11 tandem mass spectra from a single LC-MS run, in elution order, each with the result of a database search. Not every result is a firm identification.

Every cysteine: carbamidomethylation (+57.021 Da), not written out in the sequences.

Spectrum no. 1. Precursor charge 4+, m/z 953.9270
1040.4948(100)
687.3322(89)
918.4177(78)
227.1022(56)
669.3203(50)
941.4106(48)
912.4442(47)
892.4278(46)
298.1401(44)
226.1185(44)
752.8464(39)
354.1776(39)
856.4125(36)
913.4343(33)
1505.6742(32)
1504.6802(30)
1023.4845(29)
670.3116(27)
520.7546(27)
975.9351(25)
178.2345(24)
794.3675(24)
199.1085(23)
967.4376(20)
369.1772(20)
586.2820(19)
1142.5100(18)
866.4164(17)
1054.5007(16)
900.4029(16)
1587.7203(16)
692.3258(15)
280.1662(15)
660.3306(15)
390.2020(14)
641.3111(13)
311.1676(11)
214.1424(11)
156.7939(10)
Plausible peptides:
- KAQEETPQQPEAAAAVTT[Phospho]PVT[Phospho]PAGHSHPETNSNEK 0.75
- KAQEETPQQPEAAAAVT[Phospho]TPVT[Phospho]PAGHSHPETNSNEK 0.15
The fragments leave the site open.
Protein: Band 4.1-like protein 1 (Epb41l1, Q9Z2H5)
Residues: 13-47
Fragment annotation, taking the likeliest candidate:
mz,ion
390.2020,y3
692.3258,y6
918.4177,y8
1142.5100,y10
1504.6802,y14
752.8464,y14++
941.4106,y17++
586.2820,b5
687.3322,b6
912.4442,b8
1040.4948,b9
520.7546,b9++
669.3203,b12++
900.4029,y8-H2O
1587.7203,y15-H3PO4
794.3675,y15-H3PO4++
892.4278,y17-H3PO4++
670.3116,b6-NH3
1023.4845,b9-NH3
199.1085,int TP
226.1185,int PQ
227.1022,int PE
298.1401,int PEA
354.1776,int PQQ
369.1772,int PEAA
1505.6742,y14 isotope

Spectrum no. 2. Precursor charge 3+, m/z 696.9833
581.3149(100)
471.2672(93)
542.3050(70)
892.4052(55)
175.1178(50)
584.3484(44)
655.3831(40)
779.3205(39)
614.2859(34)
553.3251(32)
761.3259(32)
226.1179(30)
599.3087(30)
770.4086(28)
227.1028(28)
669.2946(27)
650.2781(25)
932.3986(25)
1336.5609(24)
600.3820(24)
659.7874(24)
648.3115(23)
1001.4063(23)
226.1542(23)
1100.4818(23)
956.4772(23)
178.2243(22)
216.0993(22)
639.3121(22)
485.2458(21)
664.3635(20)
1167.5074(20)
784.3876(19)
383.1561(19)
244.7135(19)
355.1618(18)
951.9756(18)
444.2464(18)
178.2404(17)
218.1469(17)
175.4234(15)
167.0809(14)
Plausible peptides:
- RHSSLPTES[Phospho]DEDIAPAQR 0.65
- RHSSLPT[Phospho]ESDEDIAPAQR 0.25
The fragments leave the site open.
Protein: AP-3 complex subunit delta-1 (Ap3d1, O54774)
Residues: 752-769
Fragment annotation, taking the likeliest candidate:
mz,ion
175.1178,y1
471.2672,y4
542.3050,y5
655.3831,y6
770.4086,y7
581.3149,b5
1336.5609,b12-H3PO4

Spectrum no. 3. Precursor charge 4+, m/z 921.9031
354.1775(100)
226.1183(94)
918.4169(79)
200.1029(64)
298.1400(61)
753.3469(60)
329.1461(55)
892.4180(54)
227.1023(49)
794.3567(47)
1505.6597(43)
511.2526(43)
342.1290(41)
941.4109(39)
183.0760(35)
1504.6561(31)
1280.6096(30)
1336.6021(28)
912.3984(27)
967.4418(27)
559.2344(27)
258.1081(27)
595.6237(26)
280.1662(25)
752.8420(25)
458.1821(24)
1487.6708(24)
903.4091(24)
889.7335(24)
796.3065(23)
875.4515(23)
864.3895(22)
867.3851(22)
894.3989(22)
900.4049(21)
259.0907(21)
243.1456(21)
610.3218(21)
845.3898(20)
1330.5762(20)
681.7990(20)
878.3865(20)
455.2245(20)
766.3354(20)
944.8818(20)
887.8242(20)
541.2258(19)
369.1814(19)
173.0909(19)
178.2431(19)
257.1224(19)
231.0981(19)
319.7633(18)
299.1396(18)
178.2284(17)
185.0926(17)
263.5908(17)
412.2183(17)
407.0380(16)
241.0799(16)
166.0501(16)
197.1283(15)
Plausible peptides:
- AQEETPQQPEAAAAVTT[Phospho]PVT[Phospho]PAGHSHPETNSNEK 0.65
- AQEETPQQPEAAAAVT[Phospho]TPVT[Phospho]PAGHSHPETNSNEK 0.15
- AQEET[Phospho]PQQPEAAAAVTTPVT[Phospho]PAGHSHPETNSNEK 0.10
The fragments leave the site open.
Protein: Band 4.1-like protein 1 (Epb41l1, Q9Z2H5)
Residues: 14-47
Fragment annotation, taking the likeliest candidate:
mz,ion
918.4169,y8
1336.6021,y12
752.8420,y14++
941.4109,y17++
200.1029,b2
329.1461,b3
458.1821,b4
559.2344,b5
912.3984,b8
900.4049,y8-H2O
1487.6708,y14-NH3
794.3567,y15-H3PO4++
892.4180,y17-H3PO4++
183.0760,b2-NH3
541.2258,b5-H2O
766.3354,b7-H2O
894.3989,b8-H2O
226.1183,int PAG
298.1400,int PEA
354.1775,int PQQ
455.2245,int TPQQ
511.2526,int PEAAAA

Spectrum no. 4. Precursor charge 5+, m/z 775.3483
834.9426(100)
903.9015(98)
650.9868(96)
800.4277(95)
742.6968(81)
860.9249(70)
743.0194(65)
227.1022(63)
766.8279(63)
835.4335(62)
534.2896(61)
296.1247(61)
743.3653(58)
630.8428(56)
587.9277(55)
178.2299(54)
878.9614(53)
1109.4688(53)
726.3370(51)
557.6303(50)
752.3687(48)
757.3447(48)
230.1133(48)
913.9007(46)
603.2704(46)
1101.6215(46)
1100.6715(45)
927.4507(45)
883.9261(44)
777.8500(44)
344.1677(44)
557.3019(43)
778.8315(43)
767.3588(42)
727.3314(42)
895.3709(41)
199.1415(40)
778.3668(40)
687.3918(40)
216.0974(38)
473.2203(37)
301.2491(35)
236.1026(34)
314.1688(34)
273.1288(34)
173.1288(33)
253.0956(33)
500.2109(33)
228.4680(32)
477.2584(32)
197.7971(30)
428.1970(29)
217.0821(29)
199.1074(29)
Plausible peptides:
- TPDGGHSSQEIKSETSS[Phospho]NPSS[Phospho]PEICPNKEKPFIK 0.25
- TPDGGHSSQEIKSETSSNPS[Phospho]S[Phospho]PEICPNKEKPFIK 0.25
- TPDGGHSSQEIKSETS[Phospho]SNPSS[Phospho]PEICPNKEKPFIK 0.15
- TPDGGHSSQEIKSET[Phospho]SSNPSS[Phospho]PEICPNKEKPFIK 0.05
The fragments leave the site open.
Fragment annotation, taking the likeliest candidate:
mz,ion
630.8428,y10++
687.3918,y11++
800.4277,y13++
883.9261,y14++
927.4507,y15++
650.9868,y16+++
199.1074,b2
1109.4688,b11
727.3314,b14++
777.8500,b15++
834.9426,y14-H3PO4++
296.1247,b3-H2O

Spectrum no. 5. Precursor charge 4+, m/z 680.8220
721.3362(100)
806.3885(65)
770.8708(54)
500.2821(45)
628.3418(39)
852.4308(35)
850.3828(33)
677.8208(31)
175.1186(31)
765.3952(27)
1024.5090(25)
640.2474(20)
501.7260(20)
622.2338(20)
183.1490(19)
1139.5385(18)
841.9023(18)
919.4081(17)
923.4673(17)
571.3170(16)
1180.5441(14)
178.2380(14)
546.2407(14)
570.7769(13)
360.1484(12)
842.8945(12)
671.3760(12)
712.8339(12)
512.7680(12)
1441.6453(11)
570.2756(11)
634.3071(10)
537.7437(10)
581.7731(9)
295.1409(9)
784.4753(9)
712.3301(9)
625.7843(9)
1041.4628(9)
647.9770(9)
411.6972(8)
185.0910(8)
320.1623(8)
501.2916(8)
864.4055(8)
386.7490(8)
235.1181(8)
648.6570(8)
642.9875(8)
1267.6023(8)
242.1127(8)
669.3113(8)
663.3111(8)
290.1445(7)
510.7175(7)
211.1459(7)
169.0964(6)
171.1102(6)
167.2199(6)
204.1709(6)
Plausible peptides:
- SRS[Phospho]QTPLSTAAVSSQDTASHGAPLDR 0.65
- S[Phospho]RSQTPLSTAAVSSQDTASHGAPLDR 0.20
- SRSQT[Phospho]PLSTAAVSSQDTASHGAPLDR 0.10
The fragments leave the site open.
Protein: Regulating synaptic membrane exocytosis protein 1 (Rims1, Q99NE5)
Residues: 239-264
Fragment annotation, taking the likeliest candidate:
mz,ion
175.1186,y1
290.1445,y2
500.2821,y4
571.3170,y5
628.3418,y6
765.3952,y7
852.4308,y8
923.4673,y9
1024.5090,y10
512.7680,y10++
1139.5385,y11
570.2756,y11++
1267.6023,y12
634.3071,y12++
677.8208,y13++
1441.6453,y14
721.3362,y14++
770.8708,y15++
806.3885,y16++
841.9023,y17++
640.2474,b5
850.3828,b7
1180.5441,b11
625.7843,y12-NH3++
669.3113,y13-NH3++
712.3301,y14-H2O++
622.2338,b5-H2O
320.1623,b6-H3PO4++
360.1484,b6-H2O++
919.4081,b8-H2O
546.2407,b10-H2O++
581.7731,b11-H2O++
169.0964,int AP
183.1490,int PL-CO
211.1459,int PL
570.7769,y11++ isotope
712.8339,y14-H2O++ isotope

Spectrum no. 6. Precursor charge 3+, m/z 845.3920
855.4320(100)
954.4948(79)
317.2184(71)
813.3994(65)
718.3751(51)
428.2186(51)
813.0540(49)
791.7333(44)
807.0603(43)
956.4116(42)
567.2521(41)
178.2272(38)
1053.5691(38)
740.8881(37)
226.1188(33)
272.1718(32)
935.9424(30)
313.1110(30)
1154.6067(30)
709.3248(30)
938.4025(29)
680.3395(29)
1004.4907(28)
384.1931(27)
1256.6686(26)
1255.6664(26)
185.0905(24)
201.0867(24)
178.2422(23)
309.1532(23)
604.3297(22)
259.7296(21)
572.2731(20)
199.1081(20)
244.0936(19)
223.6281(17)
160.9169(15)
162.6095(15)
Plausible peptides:
- S[Phospho]SSSVHLM[Oxidation]EPQTTVVHNATDGIK 0.35
- SS[Phospho]SSVHLM[Oxidation]EPQTTVVHNATDGIK 0.25
- SSS[Phospho]SVHLM[Oxidation]EPQTTVVHNATDGIK 0.20
- SSSS[Phospho]VHLM[Oxidation]EPQTTVVHNATDGIK 0.20
The fragments leave the site open.
Protein: Calcium/calmodulin-dependent protein kinase II gamma (Camk2g, A0A286YCB8)
Residues: 161-183
Fragment annotation, taking the likeliest candidate:
mz,ion
317.2184,y3
604.3297,y6
718.3751,y7
855.4320,y8
428.2186,y8++
954.4948,y9
1053.5691,y10
1154.6067,y11
1255.6664,y12
740.8881,y14++
244.0936,b3-H3PO4
567.2521,b6-H3PO4
680.3395,b7-H3PO4
956.4116,b9-H3PO4
226.1188,int PQ
1256.6686,y12 isotope

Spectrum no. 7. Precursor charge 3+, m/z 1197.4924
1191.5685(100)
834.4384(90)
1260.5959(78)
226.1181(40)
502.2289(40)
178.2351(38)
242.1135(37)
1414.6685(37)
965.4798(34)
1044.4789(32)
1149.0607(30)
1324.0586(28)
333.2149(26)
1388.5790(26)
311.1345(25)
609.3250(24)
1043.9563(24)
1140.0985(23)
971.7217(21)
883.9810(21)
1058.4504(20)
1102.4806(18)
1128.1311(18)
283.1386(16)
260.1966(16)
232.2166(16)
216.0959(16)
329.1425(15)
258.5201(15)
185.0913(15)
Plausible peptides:
- GPSSQEDESGGLEDSPDRGACST[Phospho]PEMPQFESVK 0.55
- GPSSQEDESGGLEDSPDRGACS[Phospho]TPEMPQFESVK 0.25
The fragments leave the site open.
Protein: Band 4.1-like protein 1 (Epb41l1, Q9Z2H5)
Residues: 663-695
Fragment annotation, taking the likeliest candidate:
mz,ion
333.2149,y3
609.3250,y5
834.4384,y7
965.4798,y8
1191.5685,y10
1058.4504,y18++
242.1135,b3
329.1425,b4
311.1345,b4-H2O
502.2289,int PQFE

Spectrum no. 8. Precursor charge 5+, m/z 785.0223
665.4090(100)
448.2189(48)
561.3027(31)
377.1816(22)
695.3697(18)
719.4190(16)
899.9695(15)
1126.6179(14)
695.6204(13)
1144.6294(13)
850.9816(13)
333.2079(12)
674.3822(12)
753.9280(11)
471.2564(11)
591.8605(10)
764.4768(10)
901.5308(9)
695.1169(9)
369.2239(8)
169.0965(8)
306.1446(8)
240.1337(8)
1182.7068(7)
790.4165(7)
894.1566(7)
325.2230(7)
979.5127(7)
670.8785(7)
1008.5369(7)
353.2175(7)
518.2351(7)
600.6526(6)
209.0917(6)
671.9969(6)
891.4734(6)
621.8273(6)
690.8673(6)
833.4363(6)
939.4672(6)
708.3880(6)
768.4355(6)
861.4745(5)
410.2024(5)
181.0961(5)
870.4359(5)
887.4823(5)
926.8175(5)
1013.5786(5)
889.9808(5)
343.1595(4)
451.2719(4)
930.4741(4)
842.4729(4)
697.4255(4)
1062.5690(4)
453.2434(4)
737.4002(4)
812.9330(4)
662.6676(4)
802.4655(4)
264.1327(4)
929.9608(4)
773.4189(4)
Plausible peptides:
- [Gln->pyro-Glu]-QPPAALIKPASSPPSQSASPVKPPS[Phospho]PGTPALHVPAKPPR 0.90
Protein: Caskin-1 (Caskin1, Q6P9K8)
Residues: 1308-1346
Fragment annotation:
mz,ion
369.2239,y3
665.4090,y6
333.2079,y6++
764.4768,y7
901.5308,y8
451.2719,y8++
1182.7068,y11
591.8605,y11++
719.4190,y14++
737.4002,y21+++
209.0917,b2
306.1446,b3
377.1816,b4
448.2189,b5
561.3027,b6
674.3822,b7
1144.6294,b12
899.9695,b19++
708.3880,b22+++
753.9280,y15-H3PO4++
850.9816,y17-H3PO4++
1126.6179,b12-H2O
181.0961,a2
169.0965,int PA
240.1337,int PAA
325.2230,int PVK
343.1595,int PASS
353.2175,int PAAL
410.2024,int PPSQ

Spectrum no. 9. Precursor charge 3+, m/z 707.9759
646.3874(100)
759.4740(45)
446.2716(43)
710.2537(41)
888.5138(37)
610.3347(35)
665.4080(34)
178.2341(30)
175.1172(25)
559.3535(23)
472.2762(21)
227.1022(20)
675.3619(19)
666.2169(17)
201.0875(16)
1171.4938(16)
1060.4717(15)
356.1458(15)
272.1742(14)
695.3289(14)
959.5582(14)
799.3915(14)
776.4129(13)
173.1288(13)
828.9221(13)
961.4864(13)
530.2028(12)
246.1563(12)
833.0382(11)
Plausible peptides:
- S[Phospho]RSTS[Phospho]EPEEAELSLSLAR 0.25
- SRS[Phospho]TS[Phospho]EPEEAELSLSLAR 0.20
- S[Phospho]RS[Phospho]TSEPEEAELSLSLAR 0.20
- SRST[Phospho]S[Phospho]EPEEAELSLSLAR 0.10
The fragments leave the site open.
Fragment annotation, taking the likeliest candidate:
mz,ion
175.1172,y1
246.1563,y2
446.2716,y4
559.3535,y5
646.3874,y6
759.4740,y7
888.5138,y8
959.5582,y9
710.2537,b6-H3PO4
201.0875,int EA
227.1022,int EP
356.1458,int EPE

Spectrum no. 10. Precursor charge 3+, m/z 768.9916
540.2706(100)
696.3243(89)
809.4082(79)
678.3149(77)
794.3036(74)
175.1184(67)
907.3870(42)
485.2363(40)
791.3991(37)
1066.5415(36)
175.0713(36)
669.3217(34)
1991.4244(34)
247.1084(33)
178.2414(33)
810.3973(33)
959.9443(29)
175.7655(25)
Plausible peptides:
- SSAGS[Phospho]LESNVEGSIISS[Phospho]PHMR 0.65
- SSAGSLES[Phospho]NVEGSIISS[Phospho]PHMR 0.15
The fragments leave the site open.
Fragment annotation, taking the likeliest candidate:
mz,ion
175.1184,y1
540.2706,y4
794.3036,y6
907.3870,y7
175.0713,b2
696.3243,y6-H3PO4
809.4082,y7-H3PO4
1066.5415,y10-H3PO4
485.2363,b6-H3PO4

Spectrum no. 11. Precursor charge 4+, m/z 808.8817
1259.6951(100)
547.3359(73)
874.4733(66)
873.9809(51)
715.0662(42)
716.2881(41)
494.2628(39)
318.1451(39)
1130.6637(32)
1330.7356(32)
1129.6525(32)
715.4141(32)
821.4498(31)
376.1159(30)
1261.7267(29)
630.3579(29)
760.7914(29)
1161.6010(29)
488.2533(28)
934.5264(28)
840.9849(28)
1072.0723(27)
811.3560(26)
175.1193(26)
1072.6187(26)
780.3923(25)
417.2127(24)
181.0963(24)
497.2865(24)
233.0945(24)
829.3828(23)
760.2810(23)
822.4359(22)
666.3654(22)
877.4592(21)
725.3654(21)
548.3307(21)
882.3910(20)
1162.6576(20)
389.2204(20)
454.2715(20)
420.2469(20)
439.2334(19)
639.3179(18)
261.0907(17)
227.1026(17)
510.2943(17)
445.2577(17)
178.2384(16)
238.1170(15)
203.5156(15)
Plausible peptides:
- MEDPGSVLSTACGT[Phospho]PGYVAPEVLAQKPYSK 0.50
- MEDPGSVLS[Phospho]TACGTPGYVAPEVLAQKPYSK 0.15
- MEDPGSVLST[Phospho]ACGTPGYVAPEVLAQKPYSK 0.15
The fragments leave the site open.
Protein: Calcium/calmodulin-dependent protein kinase type 1 (Camk1, Q91YS8)
Residues: 168-197
Fragment annotation, taking the likeliest candidate:
mz,ion
494.2628,y4
821.4498,y7
934.5264,y8
1162.6576,y10
1259.6951,y11
630.3579,y11++
1330.7356,y12
715.4141,y13++
873.9809,y16++
261.0907,b2
376.1159,b3
716.2881,b7
829.3828,b8
811.3560,b8-H2O
233.0945,a2
318.1451,int PGY
389.2204,int KPY
417.2127,int PGYV
488.2533,int PGYVA
510.2943,int PEVLA

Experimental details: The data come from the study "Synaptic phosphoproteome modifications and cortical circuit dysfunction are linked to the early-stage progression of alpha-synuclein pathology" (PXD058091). The sample was sourced from Mus musculus. The protein sample was treated with trypsin for digestion. Instrument and fragmentation method: Orbitrap Fusion Lumos, HCD.